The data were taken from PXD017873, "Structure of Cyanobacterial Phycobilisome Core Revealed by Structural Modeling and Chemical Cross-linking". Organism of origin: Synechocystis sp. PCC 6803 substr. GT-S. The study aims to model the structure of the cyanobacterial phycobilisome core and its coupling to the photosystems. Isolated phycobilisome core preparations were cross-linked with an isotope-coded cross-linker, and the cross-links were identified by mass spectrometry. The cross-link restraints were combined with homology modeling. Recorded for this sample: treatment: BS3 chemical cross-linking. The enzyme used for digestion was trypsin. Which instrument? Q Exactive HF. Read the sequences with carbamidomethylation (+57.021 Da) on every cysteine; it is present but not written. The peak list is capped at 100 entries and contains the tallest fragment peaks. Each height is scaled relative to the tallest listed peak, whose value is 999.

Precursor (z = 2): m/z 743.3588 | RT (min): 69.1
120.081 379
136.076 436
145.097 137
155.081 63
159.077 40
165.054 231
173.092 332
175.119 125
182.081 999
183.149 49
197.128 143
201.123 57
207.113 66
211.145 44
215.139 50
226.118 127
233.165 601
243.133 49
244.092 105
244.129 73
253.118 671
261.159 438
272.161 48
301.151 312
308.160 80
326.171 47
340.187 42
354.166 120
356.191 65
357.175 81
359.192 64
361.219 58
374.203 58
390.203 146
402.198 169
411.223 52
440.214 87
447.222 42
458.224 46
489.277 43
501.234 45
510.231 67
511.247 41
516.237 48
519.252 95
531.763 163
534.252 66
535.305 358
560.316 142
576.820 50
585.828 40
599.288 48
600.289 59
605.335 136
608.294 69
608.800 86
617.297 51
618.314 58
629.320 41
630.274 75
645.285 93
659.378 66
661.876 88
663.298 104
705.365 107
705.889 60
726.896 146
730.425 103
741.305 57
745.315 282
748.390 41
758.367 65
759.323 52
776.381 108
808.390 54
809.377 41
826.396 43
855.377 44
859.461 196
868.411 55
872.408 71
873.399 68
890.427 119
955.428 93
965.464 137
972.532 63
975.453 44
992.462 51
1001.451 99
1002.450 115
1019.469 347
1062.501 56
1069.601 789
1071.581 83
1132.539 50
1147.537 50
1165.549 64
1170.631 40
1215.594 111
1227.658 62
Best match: FLEGSELNELTAY
Confidence: 99%
Modifications: none | Chemical formula: C67H100N14O24 | Error: -0.3 ppm | Matched intensity: 49% | Source protein: Phycobiliprotein ApcE (apcE, Q55544) | Protein positions: 34-46 | Species: Synechocystis sp. | Stretches of unproven order: F1-L2
Marked peaks: [(120.081, "immonium F"), (136.076, "immonium Y"), (145.097, "int. TA-28"), (155.081, "int. TA-18"), (173.092, "int. TA"), (182.081, "y1"), (197.128, "int. LT-18"), (215.139, "int. LT"), (233.165, "a2"), (243.133, "int. LE"), (244.092, "int. NE"), (253.118, "y2"), (261.159, "b2"), (354.166, "y3"), (357.175, "int. ELN"), (390.203, "b3"), (447.222, "b4"), (458.224, "int. NELT"), (534.252, "b5"), (645.285, "b6-18"), (663.298, "b6"), (748.390, "a7"), (758.367, "b7-18"), (776.381, "b7"), (872.408, "b8-18"), (873.399, "b8-17"), (890.427, "b8"), (1001.451, "b9-18"), (1002.450, "b9-18 M+1"), (1019.469, "b9"), (1215.594, "b11-18")]